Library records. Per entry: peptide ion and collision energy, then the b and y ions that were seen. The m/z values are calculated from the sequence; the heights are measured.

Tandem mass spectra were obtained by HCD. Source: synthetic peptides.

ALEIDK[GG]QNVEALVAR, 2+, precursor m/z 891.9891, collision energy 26
(175.119,23) "y1"
(185.128,29) "b2"
(246.156,52) "y2"
(314.171,68) "b3"
(345.224,46) "y3"
(427.255,10) "b4"
(458.309,23) "y4"
(529.346,45) "y5"
(542.282,19) "b5"
(621.352,30) "y10++"
(658.388,69) "y6"
(678.865,43) "y11++"
(735.407,100) "y12++"
(757.457,30) "y7"
(784.420,34) "b6"
(799.928,75) "y13++"
(856.471,14) "y14++"
(871.500,98) "y8"
(912.479,30) "b7"
(999.558,94) "y9"
(1026.521,7) "b8"
(1125.590,28) "b9"
(1241.696,41) "y10"
(1254.632,19) "b10"
(1325.670,14) "b11"
(1356.723,77) "y11"
(1438.754,19) "b12"
(1469.807,21) "y12"
(1537.822,22) "b13"

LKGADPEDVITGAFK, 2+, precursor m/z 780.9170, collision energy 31
(147.113,9) "y1"
(242.186,28) "b2"
(294.181,16) "y2"
(299.208,4) "b3"
(365.218,5) "y3"
(370.245,5) "b4"
(422.240,15) "y4"
(485.272,49) "b5"
(523.287,28) "y5"
(538.785,6) "y10++"
(598.812,2) "b12++"
(636.372,14) "y6"
(711.367,2) "b7"
(724.375,36) "y14++"
(735.440,11) "y7"
(826.394,4) "b8"
(850.467,8) "y8"
(925.463,6) "b9"
(979.509,3) "y9"
(1038.547,4) "b10"
(1076.562,100) "y10"
(1139.594,2) "b11"
(1191.589,17) "y11"
(1196.616,1) "b12"
(1262.626,6) "y12"
(1267.653,5) "b13"
(1319.648,57) "y13"
(1414.721,2) "b14"

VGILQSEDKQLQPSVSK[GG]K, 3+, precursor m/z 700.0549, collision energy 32
(147.113,3) "y1"
(157.097,5) "b2"
(270.181,25) "b3"
(380.222,15) "y6++"
(383.265,5) "b4"
(389.251,9) "y2"
(476.283,18) "y3"
(511.324,4) "b5"
(549.793,3) "b10++"
(575.351,8) "y4"
(606.335,2) "b11++"
(628.870,3) "y10++"
(662.383,11) "y5"
(686.383,2) "y11++"
(727.398,1) "b7"
(750.904,2) "y12++"
(759.436,100) "y6"
(794.420,16) "y13++"
(842.425,3) "b8"
(858.450,9) "y14++"
(887.495,5) "y7"
(914.992,10) "y15++"
(970.520,4) "b9"
(971.534,3) "y16++"
(1000.045,4) "y17++"
(1000.579,10) "y8"
(1098.579,8) "b10"
(1128.637,3) "y9"
(1211.663,6) "b11"
(1256.732,1) "y10"
(1339.722,2) "b12"

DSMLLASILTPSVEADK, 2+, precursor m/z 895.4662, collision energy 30
(147.113,3) "y1"
(203.066,5) "b2"
(262.140,4) "y2"
(333.177,10) "y3"
(334.107,47) "b3"
(447.191,47) "b4"
(462.219,18) "y4"
(560.275,19) "b5"
(561.288,9) "y5"
(631.312,12) "b6"
(648.320,4) "y6"
(718.344,8) "b7"
(745.373,100) "y7"
(831.428,2) "b8"
(846.420,61) "y8"
(959.504,69) "y9"
(1072.589,19) "y10"
(1142.613,1) "b11"
(1159.620,42) "y11"
(1230.658,41) "y12"
(1343.742,14) "y13"
(1456.826,1) "y14"

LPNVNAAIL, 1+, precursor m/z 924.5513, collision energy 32
(211.144,18) "b2"
(245.186,4) "y2"
(325.187,59) "b3"
(424.255,61) "b4"
(538.298,44) "b5"
(609.336,62) "b6"
(680.373,100) "b7"
(793.457,32) "b8"
(811.467,10) "y8"

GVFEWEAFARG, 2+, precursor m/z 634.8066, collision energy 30
(157.097,9) "b2"
(232.140,4) "y2"
(303.178,12) "y3"
(304.166,19) "b3"
(418.706,5) "y7++"
(433.208,10) "b4"
(450.246,23) "y4"
(521.283,50) "y5"
(556.762,4) "y9++"
(619.287,2) "b5"
(650.326,62) "y6"
(836.405,100) "y7"
(965.448,40) "y8"
(966.436,17) "b8"
(1112.516,23) "y9"

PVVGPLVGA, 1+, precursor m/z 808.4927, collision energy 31
(197.128,48) "b2"
(246.145,17) "y3"
(296.197,29) "b3"
(353.218,28) "b4"
(456.282,49) "y5"
(513.303,45) "y6"
(563.355,100) "b6"
(662.424,58) "b7"

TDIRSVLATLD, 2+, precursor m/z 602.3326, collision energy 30
(134.045,6) "y1"
(217.082,8) "b2"
(247.129,72) "y2"
(330.166,4) "b3"
(336.687,4) "b6++"
(348.177,11) "y3"
(393.229,13) "b7++"
(419.214,4) "y4"
(428.748,10) "b8++"
(479.272,18) "b9++"
(486.267,4) "b4"
(532.298,1) "y5"
(535.814,1) "b10++"
(573.299,2) "b5"
(672.367,25) "b6"
(785.452,41) "b7"
(856.489,65) "b8"
(874.499,2) "y8"
(957.536,100) "b9"
(987.583,2) "y9"
(1070.620,3) "b10"

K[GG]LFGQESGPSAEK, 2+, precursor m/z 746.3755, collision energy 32
(147.113,7) "y1"
(276.155,6) "y2"
(347.193,7) "y3"
(356.229,19) "b2"
(503.298,27) "b3"
(531.277,18) "y5"
(560.319,3) "b4"
(588.299,19) "y6"
(675.331,27) "y7"
(804.373,18) "y8"
(904.452,3) "b7"
(932.432,7) "y9"
(961.474,4) "b8"
(989.453,50) "y10"
(1136.522,100) "y11"
(1249.606,17) "y12"

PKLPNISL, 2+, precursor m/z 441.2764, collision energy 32
(132.102,60) "y1"
(219.134,100) "y2"
(226.155,32) "b2"
(275.671,15) "b5++"
(332.218,15) "y3"
(339.239,40) "b3"
(375.729,8) "b7++"
(543.314,9) "y5"
(550.335,49) "b5"
(656.398,6) "y6"
(663.419,29) "b6"
(750.451,12) "b7"
(784.493,8) "y7"

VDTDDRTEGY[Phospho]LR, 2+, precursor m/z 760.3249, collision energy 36
(175.119,49) "y1"
(215.103,14) "b2"
(288.203,4) "y2"
(487.726,65) "y7++"
(531.233,4) "y3"
(545.240,100) "y8++"
(588.254,32) "y4"
(653.277,92) "y10++"
(717.297,6) "y5"
(818.344,31) "y6"
(932.396,14) "b8"

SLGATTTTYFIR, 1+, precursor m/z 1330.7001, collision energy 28
(175.119,100) "y1"
(288.203,8) "y2"
(435.271,14) "y3"
(598.335,25) "y4"
(632.325,7) "b7"
(699.382,18) "y5"
(733.373,10) "b8"
(800.430,9) "y6"
(896.436,10) "b9"
(901.478,12) "y7"
(1043.504,13) "b10"
(1130.584,9) "y10"
(1156.589,9) "b11"

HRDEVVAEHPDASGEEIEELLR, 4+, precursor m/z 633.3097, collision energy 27
(175.119,9) "y1"
(288.203,10) "y2"
(319.156,1) "b5++"
(330.190,2) "y5++"
(368.690,1) "b6++"
(386.732,6) "y6++"
(401.287,12) "y3"
(404.209,1) "b7++"
(500.899,2) "b14+++"
(530.330,33) "y4"
(537.260,3) "b9++"
(543.913,9) "b15+++"
(586.927,4) "b16+++"
(637.305,2) "b5"
(643.300,4) "b11++"
(659.372,66) "y5"
(678.818,4) "b12++"
(722.334,10) "b13++"
(736.374,2) "b6"
(746.357,2) "y20+++"
(750.845,21) "b14++"
(772.456,16) "y6"
(815.366,46) "b15++"
(879.888,100) "b16++"
(901.499,5) "y7"
(936.453,15) "b8"
(1000.951,2) "b18++"
(1065.472,2) "b19++"
(1073.512,5) "b9"